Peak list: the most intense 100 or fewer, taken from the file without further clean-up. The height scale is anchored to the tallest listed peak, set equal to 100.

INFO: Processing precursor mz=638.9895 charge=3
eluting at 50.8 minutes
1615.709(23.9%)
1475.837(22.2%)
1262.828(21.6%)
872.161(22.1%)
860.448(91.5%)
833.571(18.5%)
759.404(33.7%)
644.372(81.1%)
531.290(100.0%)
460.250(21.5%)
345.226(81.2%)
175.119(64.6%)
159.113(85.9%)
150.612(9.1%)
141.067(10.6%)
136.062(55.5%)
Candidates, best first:
  AGLINSGGAAGGETDLADAVR | fairly confident
PTMs: none
Calculated monoisotopic mass: 1913.9443 Da
Error: +1.2 ppm
Bond coverage: 7 of 20
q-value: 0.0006
Precursor neutral mass: 1913.947 Da
Order taken from the database: A1-E13, A19-V20
Fragment annotation: 175.119 (y1 +R), 345.226 (y3 +AV), 460.250 (y4 +D), 531.290 (y5 +A), 644.372 (y6 +L), 759.404 (y7 +D), 860.448 (y8 +T)

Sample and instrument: Proteolysis was carried out with trypsin.